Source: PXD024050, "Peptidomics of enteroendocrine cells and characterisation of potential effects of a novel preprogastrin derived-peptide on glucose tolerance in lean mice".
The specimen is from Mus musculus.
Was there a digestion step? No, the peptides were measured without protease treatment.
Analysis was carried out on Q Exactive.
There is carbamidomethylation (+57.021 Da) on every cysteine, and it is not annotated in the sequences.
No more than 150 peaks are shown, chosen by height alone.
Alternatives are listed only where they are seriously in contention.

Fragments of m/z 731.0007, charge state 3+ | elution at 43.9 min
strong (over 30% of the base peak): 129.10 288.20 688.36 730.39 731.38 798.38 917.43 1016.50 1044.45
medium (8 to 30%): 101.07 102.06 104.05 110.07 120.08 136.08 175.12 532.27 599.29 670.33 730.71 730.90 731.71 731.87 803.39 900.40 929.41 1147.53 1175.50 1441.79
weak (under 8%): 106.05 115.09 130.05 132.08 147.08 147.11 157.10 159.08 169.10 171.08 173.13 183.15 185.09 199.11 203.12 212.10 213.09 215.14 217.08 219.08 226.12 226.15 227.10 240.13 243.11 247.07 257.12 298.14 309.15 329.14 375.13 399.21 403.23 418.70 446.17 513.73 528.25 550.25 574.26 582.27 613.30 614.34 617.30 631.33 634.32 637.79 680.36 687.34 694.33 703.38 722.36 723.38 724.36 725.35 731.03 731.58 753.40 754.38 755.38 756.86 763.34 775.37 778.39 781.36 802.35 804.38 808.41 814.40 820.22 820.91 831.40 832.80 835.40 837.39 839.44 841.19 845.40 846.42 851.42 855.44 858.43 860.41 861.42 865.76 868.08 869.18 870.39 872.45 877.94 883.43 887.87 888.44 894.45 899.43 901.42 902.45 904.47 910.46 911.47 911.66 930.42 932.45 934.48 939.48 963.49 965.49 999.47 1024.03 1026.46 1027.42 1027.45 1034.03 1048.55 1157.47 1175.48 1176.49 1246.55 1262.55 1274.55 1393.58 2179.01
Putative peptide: NQREAAQMDMVNDGVEDLR
P(correct): 99%
PTMs: none | Monoisotopic mass: 2189.9794 Da | Bonds covered: 17 of 18 | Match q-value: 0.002 | Organism: Mus musculus
Ions assigned:
- Imm-Q, 101.07
- Imm-E, 102.06
- Imm-M, 104.05
- internal GV-CO, 129.10
- internal GV, 157.10
- y1, 175.12
- internal MD-CO, 219.08
- b2, 243.11
- internal MD, 247.07
- y2, 288.20
- internal VND, 329.14
- internal QMD, 375.13
- b3, 399.21
- y3, 403.23
- internal AQMD, 446.17
- b9-H2O^2+, 513.73
- b4, 528.25
- y4, 532.27
- b5-NH3, 582.27
- b5, 599.29
- y5, 631.33
- b11^2+, 637.79
- b6, 670.33
- y6, 688.36
- b7-NH3, 781.36
- b7, 798.38
- y7, 803.39
- y8-H2O, 899.43
- y8-NH3, 900.40
- y8, 917.43
- b8, 929.41
- y9-NH3, 999.47
- y9, 1016.50
- b9-NH3, 1027.42
- b9, 1044.45
- y10, 1147.53
- b10-H2O, 1157.47
- b10, 1175.50
- y11, 1262.55
- b11, 1274.55
- y12, 1393.58